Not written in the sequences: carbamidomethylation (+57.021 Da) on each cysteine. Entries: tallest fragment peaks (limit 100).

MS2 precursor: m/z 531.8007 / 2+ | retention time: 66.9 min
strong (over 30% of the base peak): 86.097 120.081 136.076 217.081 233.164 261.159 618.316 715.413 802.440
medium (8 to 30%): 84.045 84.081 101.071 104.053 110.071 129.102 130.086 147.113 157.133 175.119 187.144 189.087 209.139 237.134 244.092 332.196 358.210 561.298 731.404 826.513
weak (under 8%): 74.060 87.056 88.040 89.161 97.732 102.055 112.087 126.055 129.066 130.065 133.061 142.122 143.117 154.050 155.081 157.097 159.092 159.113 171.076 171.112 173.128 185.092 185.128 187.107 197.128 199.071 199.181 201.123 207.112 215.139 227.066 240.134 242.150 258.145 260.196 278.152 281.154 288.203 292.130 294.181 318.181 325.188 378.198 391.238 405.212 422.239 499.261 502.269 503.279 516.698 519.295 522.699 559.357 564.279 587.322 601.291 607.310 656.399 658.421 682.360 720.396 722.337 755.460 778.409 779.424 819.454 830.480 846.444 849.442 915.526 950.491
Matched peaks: 175.119 y1, 561.298 y5, 281.154 y5(2+), 618.316 y6, 731.404 y7, 802.440 y8, 915.526 y9, 261.159 b2, 332.196 b3, 601.291 y6-NH3, 233.164 a2, 143.117 internal IG-CO, 155.081 internal GP, 157.097 internal PS-CO, 157.133 internal IA-CO, 171.076 internal ST-H2O, 171.112 internal IG, 185.092 internal PS, 185.128 internal IA, 189.087 internal ST, 242.150 internal AIG, 74.060 imm T, 86.097 imm L/I, 112.087 imm R-NH3, 120.081 imm F
Proposed peptides: {"FIAIGPSTTR": "99%"}
Mods: none
Chemical formula: C48H79N13O14
Calculated monoisotopic mass: 1061.5869 Da
Mass error: -0.1 ppm
Cleavages seen: 6 of 9
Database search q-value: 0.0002
Protein match: Uroporphyrinogen-III synthase (Uros, P51163)
Location: 221-230
Species: Mus musculus
Order not fixed by the main ion series: P6-T9

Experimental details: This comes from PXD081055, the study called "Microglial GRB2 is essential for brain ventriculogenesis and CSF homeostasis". The specimen is from Mus musculus. Conditions of this sample: material: whole brain; genotype: wild type (Grb2 fl/fl control). The protease used was trypsin. Acquired on Q Exactive Plus with HCD.